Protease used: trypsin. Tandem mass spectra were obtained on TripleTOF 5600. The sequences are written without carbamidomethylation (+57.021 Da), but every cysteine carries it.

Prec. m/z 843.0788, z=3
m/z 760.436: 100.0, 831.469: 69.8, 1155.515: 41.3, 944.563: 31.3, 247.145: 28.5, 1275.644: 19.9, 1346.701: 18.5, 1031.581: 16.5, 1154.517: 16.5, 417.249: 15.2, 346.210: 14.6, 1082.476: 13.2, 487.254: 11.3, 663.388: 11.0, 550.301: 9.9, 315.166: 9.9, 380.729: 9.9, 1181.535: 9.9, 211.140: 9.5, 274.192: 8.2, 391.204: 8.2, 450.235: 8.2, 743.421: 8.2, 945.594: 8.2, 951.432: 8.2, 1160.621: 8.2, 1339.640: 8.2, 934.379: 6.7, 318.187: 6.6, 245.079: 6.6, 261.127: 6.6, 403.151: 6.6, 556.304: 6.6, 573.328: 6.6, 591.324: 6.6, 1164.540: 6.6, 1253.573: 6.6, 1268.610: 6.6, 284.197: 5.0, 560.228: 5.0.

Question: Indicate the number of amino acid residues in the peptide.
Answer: It contains 22 residues.

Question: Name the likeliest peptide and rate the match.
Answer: SLNYLMDNMVADESIAPLFEVR - 0.99

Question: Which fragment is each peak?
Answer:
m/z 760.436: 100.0 [y6], 831.469: 69.8 [y7], 1155.515: 41.3 [n/a], 944.563: 31.3 [y8], 247.145: 28.5 [n/a], 1275.644: 19.9 [y11], 1346.701: 18.5 [y12], 1031.581: 16.5 [y9], 1154.517: 16.5 [n/a], 417.249: 15.2 [n/a], 346.210: 14.6 [n/a], 1082.476: 13.2 [b9], 487.254: 11.3 [internal PLFE], 663.388: 11.0 [y5], 550.301: 9.9 [y4], 315.166: 9.9 [b3], 380.729: 9.9 [n/a], 1181.535: 9.9 [b10], 211.140: 9.5 [n/a], 274.192: 8.2 [y2], 391.204: 8.2 [n/a], 450.235: 8.2 [n/a], 743.421: 8.2 [y6-NH3], 945.594: 8.2 [n/a], 951.432: 8.2 [b8], 1160.621: 8.2 [y10], 1339.640: 8.2 [n/a], 934.379: 6.7 [b8-NH3], 318.187: 6.6 [n/a], 245.079: 6.6 [internal DE], 261.127: 6.6 [n/a], 403.151: 6.6 [n/a], 556.304: 6.6 [n/a], 573.328: 6.6 [n/a], 591.324: 6.6 [b5], 1164.540: 6.6 [n/a], 1253.573: 6.6 [n/a], 1268.610: 6.6 [n/a], 284.197: 5.0 [n/a], 560.228: 5.0 [n/a].

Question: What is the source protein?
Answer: Dynein axonemal heavy chain 17 (DNAH17, A0A8D0VEH4), residues 881 to 902; number of other genes with the same peptide: 9.

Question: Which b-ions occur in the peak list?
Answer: b3, b5, b8, b9 and b10.

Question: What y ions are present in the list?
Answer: y2, y4, y5, y6, y7, y8, y9, y10, y11 and y12.